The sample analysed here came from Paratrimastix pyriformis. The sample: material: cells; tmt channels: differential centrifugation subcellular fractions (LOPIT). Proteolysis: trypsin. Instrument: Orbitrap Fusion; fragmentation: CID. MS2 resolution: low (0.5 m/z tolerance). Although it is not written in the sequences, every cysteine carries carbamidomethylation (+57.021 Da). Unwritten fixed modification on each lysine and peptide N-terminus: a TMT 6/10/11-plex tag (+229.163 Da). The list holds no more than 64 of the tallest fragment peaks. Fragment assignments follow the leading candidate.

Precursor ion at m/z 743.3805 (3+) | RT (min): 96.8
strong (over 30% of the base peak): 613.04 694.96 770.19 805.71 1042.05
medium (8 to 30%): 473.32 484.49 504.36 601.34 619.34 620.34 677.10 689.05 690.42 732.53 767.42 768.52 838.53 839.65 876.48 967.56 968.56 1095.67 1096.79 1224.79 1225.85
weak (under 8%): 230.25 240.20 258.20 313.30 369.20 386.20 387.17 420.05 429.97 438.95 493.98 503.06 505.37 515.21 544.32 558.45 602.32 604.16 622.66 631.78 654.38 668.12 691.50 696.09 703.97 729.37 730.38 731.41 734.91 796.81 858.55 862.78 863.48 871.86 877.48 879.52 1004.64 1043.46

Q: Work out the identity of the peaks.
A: 438.95 y(6)++ | 484.49 b(6)++ | 504.36 y(2) | 505.37 y(2) M+1 | 601.34 y(3)-H2O | 613.04 b(8)++ | 619.34 y(3) | 620.34 y(3) M+1 | 654.38 b(3) | 677.10 b(9)++ | 690.42 y(4) | 691.50 y(4) M+1 | 729.37 y(5)-H2O | 730.38 y(5)-NH3 | 732.53 b(10)-H2O++ | 767.42 b(4) | 768.52 b(4) M+1 | 770.19 b(11)++ | 805.71 b(12)++ | 838.53 b(5) | 839.65 b(5) M+1 | 858.55 y(6)-H2O | 876.48 y(6) | 877.48 y(6) M+1 | 967.56 b(6) | 1004.64 y(7) | 1095.67 b(7) | 1224.79 b(8)

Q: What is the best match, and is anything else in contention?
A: YFNIAEQEQEGADKQ (confident, 99%)

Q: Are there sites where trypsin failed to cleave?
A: After K14; 1 in total.

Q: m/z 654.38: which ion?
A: The ion at m/z 654.38 is b(3), corresponding to the first 3 residues (YFN), charge 1+.